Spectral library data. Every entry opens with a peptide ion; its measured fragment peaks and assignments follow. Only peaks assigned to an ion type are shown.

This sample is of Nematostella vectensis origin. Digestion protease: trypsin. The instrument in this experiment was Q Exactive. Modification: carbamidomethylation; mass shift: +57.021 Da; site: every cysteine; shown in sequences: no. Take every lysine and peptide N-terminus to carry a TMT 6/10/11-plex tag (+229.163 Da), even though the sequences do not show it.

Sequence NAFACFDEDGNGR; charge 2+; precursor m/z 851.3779
403.204 <100> (y4)
230.170 <63> (intact tag)
344.212 <39> (b1)
415.250 <36> (b2)
647.273 <32> (y6)
562.318 <26> (b3)
175.119 <25> (y1)
633.355 <20> (b4)
387.255 <17> (a2)
158.092 <15> (y1-NH3)
1055.478 <14> (b7)
793.384 <13> (b5)
120.081 <13> (immonium F)
518.231 <13> (y5)
316.218 <12> (a1)
112.087 <10> (immonium R-NH3)
215.114 <8> (y2-NH3)
534.324 <7> (a3)
232.140 <7> (y2)
133.043 <7> (immonium C(cam))
1140.436 <7> (y10)
1069.397 <6> (y9)
842.867 <6> (precursor-NH3(2+))
329.156 <6> (y3-NH3)
765.391 <6> (a5)
1299.547 <6> (b9)
386.178 <6> (y4-NH3)
1287.502 <5> (y11)
909.369 <4> (y8)
172.071 <4> (GN internal)
762.300 <4> (y7)
1184.529 <4> (b8)
Assignment confidence: 99%

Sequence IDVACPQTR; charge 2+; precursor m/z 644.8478
230.169 <100> (intact tag)
831.410 <84> (y7)
458.279 <82> (b2)
788.414 <70> (b5)
175.118 <57> (y1)
946.436 <57> (y8)
628.384 <54> (b4)
484.249 <35> (y4-NH3)
226.118 <31> (PQ internal)
315.258 <30> (a1)
557.347 <30> (b3)
343.252 <29> (b1)
760.419 <27> (a5)
133.042 <27> (immonium C(cam))
732.342 <25> (y6)
501.276 <23> (y4)
259.139 <13> (y2-NH3)
327.165 <11> (PQT internal)
158.092 <11> (y1-NH3)
112.087 <10> (immonium R-NH3)
1013.524 <10> (b7)
661.305 <10> (y5)
276.165 <8> (y2)
529.352 <7> (a3)
198.123 <6> (PQ-CO internal)
929.412 <5> (y8-NH3)
309.154 <5> (PQT-H2O internal)
600.390 <4> (a4)
386.147 <4> (CPQ internal)
985.530 <4> (a7)
157.108 <3> (y1-H2O)
387.197 <3> (y3-NH3)
Assignment confidence: 99%

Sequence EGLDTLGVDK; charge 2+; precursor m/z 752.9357
230.169 <100> (intact tag)
376.274 <82> (y1)
644.343 <60> (b4)
861.520 <36> (y6)
1129.590 <33> (b9)
359.211 <22> (b1)
647.389 <22> (y4)
743.925 <17> (precursor-H2O(2+))
1146.652 <17> (y9)
915.496 <16> (b7)
858.475 <15> (b6)
491.301 <15> (y2)
745.390 <15> (b5)
529.316 <13> (b3)
331.216 <13> (a1)
1014.561 <10> (b8)
501.321 <10> (a3)
976.548 <9> (y7)
760.473 <9> (y5)
416.233 <8> (b2)
102.054 <6> (immonium E)
830.478 <5> (a6)
590.369 <4> (y3)
1089.625 <4> (y8)
Assignment confidence: 99%

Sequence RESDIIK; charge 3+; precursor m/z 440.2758
717.371 <100> (b4)
376.274 <43> (y1)
489.358 <25> (y2)
700.344 <21> (b4-NH3)
602.442 <20> (y3)
830.454 <9> (b5)
487.317 <6> (a2)
813.428 <6> (b5-NH3)
943.539 <5> (b6)
915.545 <5> (a6)
574.349 <5> (a3)
386.270 <4> (b1)
602.344 <4> (b3)
498.285 <3> (b2-NH3)
699.360 <3> (b4-H2O)
515.314 <3> (b2)
434.270 <2> (precursor-H2O(3+))
585.316 <2> (b3-NH3)
717.463 <1> (y4)
Assignment confidence: 99%

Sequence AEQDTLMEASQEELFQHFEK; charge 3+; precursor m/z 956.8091
789.442 <100> (y4)
887.463 <89> (b6)
652.384 <87> (y3)
1018.503 <57> (b7)
1147.546 <56> (b8)
505.316 <54> (y2)
110.071 <50> (immonium H)
376.274 <49> (y1)
230.169 <43> (intact tag)
774.380 <43> (b5)
1218.582 <41> (b9)
1064.568 <38> (y6)
673.333 <35> (b4)
869.454 <25> (b6-H2O)
104.053 <24> (immonium M)
917.501 <21> (y5)
120.080 <20> (immonium F)
261.089 <19> (ME internal)
900.476 <16> (y5-NH3)
899.490 <16> (y5-H2O)
1305.612 <16> (b10)
216.097 <16> (SQ internal)
1562.717 <15> (b12)
1177.654 <15> (y7)
101.071 <15> (immonium Q)
430.248 <14> (b2)
102.055 <11> (immonium E)
345.139 <11> (QDT internal)
756.372 <10> (b5-H2O)
1287.602 <10> (b10-H2O)
258.107 <10> (EQ internal)
301.206 <8> (b1)
387.149 <8> (QEE internal)
558.306 <7> (b3)
1435.743 <7> (y9)
859.469 <6> (a6)
413.191 <6> (FQH internal)
332.126 <6> (MEA internal)
474.182 <6> (EQDT internal)
487.306 <5> (y2-H2O)
1691.756 <5> (b13)
273.211 <5> (a1)
Assignment confidence: 99%